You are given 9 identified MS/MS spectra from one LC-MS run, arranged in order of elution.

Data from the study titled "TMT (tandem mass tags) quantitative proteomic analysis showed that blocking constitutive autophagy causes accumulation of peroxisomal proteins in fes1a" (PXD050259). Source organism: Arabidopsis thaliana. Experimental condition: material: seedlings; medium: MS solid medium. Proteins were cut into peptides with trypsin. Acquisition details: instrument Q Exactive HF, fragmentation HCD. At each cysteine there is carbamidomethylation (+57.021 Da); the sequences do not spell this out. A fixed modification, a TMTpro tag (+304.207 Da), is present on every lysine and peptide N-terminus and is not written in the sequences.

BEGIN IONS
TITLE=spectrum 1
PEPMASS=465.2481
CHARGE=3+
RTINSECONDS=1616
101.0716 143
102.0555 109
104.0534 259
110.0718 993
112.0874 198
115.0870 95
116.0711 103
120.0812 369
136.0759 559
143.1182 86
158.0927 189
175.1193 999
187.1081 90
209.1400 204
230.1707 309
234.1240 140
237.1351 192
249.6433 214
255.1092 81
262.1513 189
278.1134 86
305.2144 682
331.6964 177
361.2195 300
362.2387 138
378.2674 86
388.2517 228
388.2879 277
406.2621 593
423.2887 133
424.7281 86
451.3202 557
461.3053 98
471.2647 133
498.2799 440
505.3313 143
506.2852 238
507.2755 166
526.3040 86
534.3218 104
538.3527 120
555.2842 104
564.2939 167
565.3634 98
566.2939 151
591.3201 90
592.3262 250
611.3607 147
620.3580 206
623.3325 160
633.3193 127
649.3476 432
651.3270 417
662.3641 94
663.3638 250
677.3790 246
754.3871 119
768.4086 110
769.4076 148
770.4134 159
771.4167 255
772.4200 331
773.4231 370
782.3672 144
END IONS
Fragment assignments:
175.12 → y1
262.15 → y2
361.22 → y3
498.28 → y4
249.64 → y4²⁺
611.36 → y5
507.28 → b2
564.29 → b3
651.33 → b4
782.37 → b5
566.29 → b8²⁺
158.09 → y1-NH3
633.32 → b4-H2O
623.33 → a4
104.05 → immonium M
110.07 → immonium H
112.09 → immonium R-NH3
305.21 → intact tag
Rank 1: SDGSMIHVSR with an M+1 precursor
Probability correct: 0.99
Backbone bonds with an ion: 8 of 9
Neutral mass: 1392.722 Da (M+1 peak)

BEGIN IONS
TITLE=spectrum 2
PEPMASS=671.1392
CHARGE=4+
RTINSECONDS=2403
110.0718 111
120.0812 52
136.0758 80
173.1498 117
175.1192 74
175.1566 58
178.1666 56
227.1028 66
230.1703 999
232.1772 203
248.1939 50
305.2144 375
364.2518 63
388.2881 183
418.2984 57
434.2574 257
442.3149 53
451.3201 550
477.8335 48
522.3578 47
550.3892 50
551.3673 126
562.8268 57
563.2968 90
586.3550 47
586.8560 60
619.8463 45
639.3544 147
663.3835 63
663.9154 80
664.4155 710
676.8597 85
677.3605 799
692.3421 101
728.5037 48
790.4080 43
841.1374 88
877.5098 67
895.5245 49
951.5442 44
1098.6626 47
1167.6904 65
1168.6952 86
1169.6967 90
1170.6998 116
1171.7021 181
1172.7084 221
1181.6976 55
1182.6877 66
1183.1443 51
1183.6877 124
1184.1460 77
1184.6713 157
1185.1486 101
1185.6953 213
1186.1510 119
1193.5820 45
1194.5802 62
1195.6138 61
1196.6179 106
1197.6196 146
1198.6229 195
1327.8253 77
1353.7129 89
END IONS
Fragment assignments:
451.32 → y1
442.31 → y2²⁺
477.83 → y3²⁺
551.37 → y4²⁺
1327.83 → y6
664.42 → y6²⁺
434.26 → b1
563.30 → b2
692.34 → b3
562.83 → b4²⁺
619.85 → b5²⁺
1353.71 → b6
677.36 → b6²⁺
790.41 → b8²⁺
877.51 → int PEFAK
120.08 → immonium F
305.21 → intact tag
Rank 1: EEEKNDPEFAKK with an M+1 precursor
Probability correct: 0.99
Backbone bonds with an ion: 10 of 11
Neutral mass: 2680.528 Da (M+1 peak)

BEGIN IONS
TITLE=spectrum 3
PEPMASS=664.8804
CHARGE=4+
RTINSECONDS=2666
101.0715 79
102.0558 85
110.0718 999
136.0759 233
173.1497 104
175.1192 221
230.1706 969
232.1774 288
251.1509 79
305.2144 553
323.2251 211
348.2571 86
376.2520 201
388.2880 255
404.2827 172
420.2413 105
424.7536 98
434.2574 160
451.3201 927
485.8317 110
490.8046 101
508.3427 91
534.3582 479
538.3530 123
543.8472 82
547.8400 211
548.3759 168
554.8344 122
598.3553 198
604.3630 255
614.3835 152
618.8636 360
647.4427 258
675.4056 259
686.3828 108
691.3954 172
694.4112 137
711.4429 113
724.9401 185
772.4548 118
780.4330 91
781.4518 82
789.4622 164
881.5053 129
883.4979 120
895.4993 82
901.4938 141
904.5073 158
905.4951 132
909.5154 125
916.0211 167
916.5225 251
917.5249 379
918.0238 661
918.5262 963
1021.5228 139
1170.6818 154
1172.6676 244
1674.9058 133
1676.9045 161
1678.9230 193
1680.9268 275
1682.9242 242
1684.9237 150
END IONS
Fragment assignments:
451.32 → y1
598.36 → y2
711.44 → y3
424.75 → y4²⁺
434.26 → b1
490.80 → b3²⁺
554.83 → b4²⁺
618.86 → b5²⁺
675.41 → b6²⁺
724.94 → b7²⁺
789.46 → b8²⁺
904.51 → b10²⁺
534.36 → y2-CH4SO
647.44 → y3-CH4SO
694.41 → y3-NH3
895.50 → b10-H2O²⁺
101.07 → immonium Q
102.06 → immonium E
110.07 → immonium H
305.21 → intact tag
Rank 1: ENKQQIVETEHLM(ox)K with an M+1 precursor
Probability correct: 0.99
Backbone bonds with an ion: 11 of 13
Neutral mass: 2655.492 Da (M+1 peak)

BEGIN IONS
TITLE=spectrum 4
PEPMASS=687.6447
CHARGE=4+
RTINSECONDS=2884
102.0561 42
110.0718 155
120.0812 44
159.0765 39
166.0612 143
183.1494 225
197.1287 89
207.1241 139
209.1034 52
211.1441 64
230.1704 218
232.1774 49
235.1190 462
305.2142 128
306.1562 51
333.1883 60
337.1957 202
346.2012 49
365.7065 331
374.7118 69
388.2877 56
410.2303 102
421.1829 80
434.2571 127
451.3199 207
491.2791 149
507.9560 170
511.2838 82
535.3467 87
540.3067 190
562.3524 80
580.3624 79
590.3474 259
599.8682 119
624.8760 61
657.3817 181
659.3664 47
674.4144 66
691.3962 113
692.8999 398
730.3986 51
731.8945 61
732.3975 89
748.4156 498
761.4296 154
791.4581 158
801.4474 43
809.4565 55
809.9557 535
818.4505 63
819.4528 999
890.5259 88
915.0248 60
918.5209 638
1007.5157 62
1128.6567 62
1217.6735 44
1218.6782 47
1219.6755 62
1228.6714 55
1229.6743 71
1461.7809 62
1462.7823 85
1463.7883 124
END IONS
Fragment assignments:
451.32 → y1
580.36 → y2
535.35 → y4²⁺
599.87 → y5²⁺
657.38 → y6²⁺
692.90 → y7²⁺
761.43 → y8²⁺
507.96 → y8³⁺
809.96 → y9²⁺
540.31 → y9³⁺
915.02 → y11²⁺
434.26 → b1
491.28 → b2
590.35 → b3
691.40 → b4
748.42 → b5
819.45 → b6
918.52 → b7
1128.66 → b9
730.40 → b5-H2O
801.45 → b6-H2O
562.35 → a3
791.46 → a6
890.53 → a7
159.08 → int TG
183.15 → int PI-CO
197.13 → int VP
207.12 → int PH-CO
209.10 → int HA
211.14 → int PI
235.12 → int PH
306.16 → int PHA
421.18 → int PHAD
102.06 → immonium E
110.07 → immonium H
305.21 → intact tag
Rank 1: EGVTGAVPIPHADEGKEK with an M+1 precursor
Probability correct: 0.99
Backbone bonds with an ion: 15 of 17
Neutral mass: 2746.550 Da (M+1 peak)

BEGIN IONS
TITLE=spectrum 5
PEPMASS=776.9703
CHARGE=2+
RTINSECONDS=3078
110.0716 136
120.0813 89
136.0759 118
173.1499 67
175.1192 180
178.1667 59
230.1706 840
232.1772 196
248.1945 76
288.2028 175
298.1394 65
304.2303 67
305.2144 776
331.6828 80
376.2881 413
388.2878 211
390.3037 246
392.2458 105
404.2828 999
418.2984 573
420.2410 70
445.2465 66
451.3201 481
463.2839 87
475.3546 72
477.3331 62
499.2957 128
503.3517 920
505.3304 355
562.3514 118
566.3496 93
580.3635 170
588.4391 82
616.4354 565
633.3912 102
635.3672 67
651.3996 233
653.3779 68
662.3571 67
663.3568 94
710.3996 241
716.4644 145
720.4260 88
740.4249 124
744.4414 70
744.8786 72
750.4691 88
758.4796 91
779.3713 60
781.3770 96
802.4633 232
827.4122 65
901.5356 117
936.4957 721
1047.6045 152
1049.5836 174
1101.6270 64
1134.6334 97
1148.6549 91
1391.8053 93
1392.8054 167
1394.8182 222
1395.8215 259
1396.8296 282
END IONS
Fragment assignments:
451.32 → y1
580.36 → y2
651.40 → y3
750.47 → y4
1047.60 → y7
1134.63 → y8
418.30 → b1
505.33 → b2
802.46 → b5
901.54 → b6
562.35 → y2-H2O
633.39 → y3-H2O
390.30 → a1
477.33 → a2
298.14 → int PAE
305.21 → intact tag
Rank 1: LSPAEVAEK with an M+1 precursor
Probability correct: 0.99
Backbone bonds with an ion: 6 of 8
Neutral mass: 1551.926 Da (M+1 peak)

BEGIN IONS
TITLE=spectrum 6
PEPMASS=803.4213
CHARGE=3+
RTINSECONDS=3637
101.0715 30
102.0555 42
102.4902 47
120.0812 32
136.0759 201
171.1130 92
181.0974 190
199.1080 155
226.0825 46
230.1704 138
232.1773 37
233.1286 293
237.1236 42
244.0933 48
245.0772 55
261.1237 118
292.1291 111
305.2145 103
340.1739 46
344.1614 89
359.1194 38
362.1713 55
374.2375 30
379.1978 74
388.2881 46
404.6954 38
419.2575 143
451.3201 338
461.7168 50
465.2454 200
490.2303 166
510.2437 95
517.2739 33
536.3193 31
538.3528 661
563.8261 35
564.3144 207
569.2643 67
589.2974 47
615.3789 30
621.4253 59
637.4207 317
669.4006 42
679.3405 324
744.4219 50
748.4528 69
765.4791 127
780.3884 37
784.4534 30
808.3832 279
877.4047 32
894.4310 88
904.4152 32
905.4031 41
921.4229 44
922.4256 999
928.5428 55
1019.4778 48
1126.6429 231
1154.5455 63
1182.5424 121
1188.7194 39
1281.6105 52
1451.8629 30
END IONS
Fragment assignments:
451.32 → y1
538.35 → y2
637.42 → y3
765.48 → y4
928.54 → y5
1126.64 → y7
563.83 → y7²⁺
465.25 → b1
564.31 → b2
679.34 → b3
808.38 → b4
922.43 → b5
1019.48 → b6
1182.54 → b7
1281.61 → b8
748.45 → y4-NH3
374.24 → y4-H2O²⁺
904.42 → b5-H2O
905.40 → b5-NH3
536.32 → a2
780.39 → a4
894.43 → a5
1154.55 → a7
171.11 → int PT-CO
181.10 → int PT-H2O
199.11 → int PT
226.08 → int EN-H2O
233.13 → int PY-CO
244.09 → int EN
245.08 → int DE
261.12 → int PY
292.13 → int YQ
344.16 → int PTY-H2O
359.12 → int DEN
362.17 → int PTY
490.23 → int PTYQ
589.30 → int PTYQV
101.07 → immonium Q
102.06 → immonium E
136.08 → immonium Y
305.21 → intact tag
Rank 1: CVDENPYVPTYQVSK with an M+1 precursor
Probability correct: 0.99
Backbone bonds with an ion: 13 of 14
Neutral mass: 2407.242 Da (M+1 peak)

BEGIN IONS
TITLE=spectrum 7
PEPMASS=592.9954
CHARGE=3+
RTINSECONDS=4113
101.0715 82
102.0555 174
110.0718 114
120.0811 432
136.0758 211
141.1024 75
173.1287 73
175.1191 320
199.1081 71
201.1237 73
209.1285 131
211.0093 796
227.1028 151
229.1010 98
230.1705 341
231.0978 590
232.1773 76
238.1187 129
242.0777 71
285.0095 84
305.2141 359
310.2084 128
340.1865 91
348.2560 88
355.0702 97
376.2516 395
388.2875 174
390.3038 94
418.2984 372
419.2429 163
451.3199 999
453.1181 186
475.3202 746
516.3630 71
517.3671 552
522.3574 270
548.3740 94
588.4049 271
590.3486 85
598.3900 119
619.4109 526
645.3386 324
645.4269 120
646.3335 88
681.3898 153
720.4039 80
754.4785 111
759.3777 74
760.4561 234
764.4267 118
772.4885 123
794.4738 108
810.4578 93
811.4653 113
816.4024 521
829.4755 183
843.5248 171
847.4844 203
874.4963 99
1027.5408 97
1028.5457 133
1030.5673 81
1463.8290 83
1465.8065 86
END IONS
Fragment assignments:
175.12 → y1
419.24 → y3
645.34 → y5
759.38 → y6
816.40 → y7
376.25 → b1
475.32 → b2
588.40 → b3
645.43 → b4
760.46 → b5
847.48 → b6
829.48 → b6-H2O
348.26 → a1
340.19 → int PEL
102.06 → immonium E
305.21 → intact tag
Rank 1: AVLGDSIGNPELMR with an M+1 precursor
Probability correct: 0.99
Backbone bonds with an ion: 11 of 13
Neutral mass: 1775.964 Da (M+1 peak)

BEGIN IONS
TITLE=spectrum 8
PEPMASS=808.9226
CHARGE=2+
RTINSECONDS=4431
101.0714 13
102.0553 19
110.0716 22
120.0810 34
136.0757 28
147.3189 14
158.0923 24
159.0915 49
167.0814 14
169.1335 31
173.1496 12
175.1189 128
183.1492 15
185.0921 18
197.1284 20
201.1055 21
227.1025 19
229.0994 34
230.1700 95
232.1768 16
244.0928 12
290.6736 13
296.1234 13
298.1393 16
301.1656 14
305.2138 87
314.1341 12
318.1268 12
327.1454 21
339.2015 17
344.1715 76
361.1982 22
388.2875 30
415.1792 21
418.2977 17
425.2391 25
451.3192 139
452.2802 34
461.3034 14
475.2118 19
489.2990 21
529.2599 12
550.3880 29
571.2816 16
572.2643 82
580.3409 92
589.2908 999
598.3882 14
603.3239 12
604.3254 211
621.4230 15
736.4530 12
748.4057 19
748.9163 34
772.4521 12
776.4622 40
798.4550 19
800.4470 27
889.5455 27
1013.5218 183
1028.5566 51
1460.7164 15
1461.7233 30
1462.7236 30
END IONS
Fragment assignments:
175.12 → y1
361.20 → y2
589.29 → y4
1013.52 → y8
489.30 → b2
604.33 → b3
800.45 → b5
1028.56 → b7
158.09 → y1-NH3
344.17 → y2-NH3
475.21 → y3-NH3
571.28 → y4-H2O
572.26 → y4-NH3
461.30 → a2
772.45 → a5
169.13 → int PV-CO
197.13 → int PV
201.11 → int PM-CO
229.10 → int PM
318.13 → int MW
415.18 → int PMW
425.24 → int DPVL
159.09 → immonium W
305.21 → intact tag
Rank 1: PSDPVLDPMWR
Probability correct: 0.99
Backbone bonds with an ion: 6 of 10
Neutral mass: 1615.831 Da
Peptide ends: one end was not made by the enzyme

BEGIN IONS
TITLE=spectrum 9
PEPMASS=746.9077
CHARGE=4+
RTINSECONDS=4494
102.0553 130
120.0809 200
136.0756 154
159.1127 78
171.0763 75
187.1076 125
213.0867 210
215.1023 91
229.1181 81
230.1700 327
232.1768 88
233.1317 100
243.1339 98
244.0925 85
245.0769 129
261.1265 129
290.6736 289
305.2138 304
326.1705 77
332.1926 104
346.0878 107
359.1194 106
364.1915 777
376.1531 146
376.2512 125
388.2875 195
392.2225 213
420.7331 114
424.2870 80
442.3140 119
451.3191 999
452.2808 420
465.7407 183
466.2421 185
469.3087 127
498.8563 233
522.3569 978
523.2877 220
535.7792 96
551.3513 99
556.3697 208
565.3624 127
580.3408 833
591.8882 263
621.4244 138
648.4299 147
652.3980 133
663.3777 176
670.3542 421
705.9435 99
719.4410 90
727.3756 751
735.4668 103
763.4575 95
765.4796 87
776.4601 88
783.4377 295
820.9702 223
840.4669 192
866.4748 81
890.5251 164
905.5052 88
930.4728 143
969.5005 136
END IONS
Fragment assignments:
451.32 → y1
442.31 → y2²⁺
498.86 → y3²⁺
556.37 → y4²⁺
591.89 → y5²⁺
648.43 → y6²⁺
705.94 → y7²⁺
763.46 → y8²⁺
820.97 → y9²⁺
452.28 → b1
580.34 → b2
727.38 → b3
840.47 → b4
969.50 → b5
905.51 → y11-NH3²⁺
663.38 → b3-CH4SO
776.46 → b4-CH4SO
424.29 → a1
346.09 → int DDD
102.06 → immonium E
120.08 → immonium F
305.21 → intact tag
Rank 1: FQM(ox)LETSSVDDDLADLKK with an M+1 precursor
Probability correct: 0.99
Backbone bonds with an ion: 14 of 17
Neutral mass: 2983.602 Da (M+1 peak)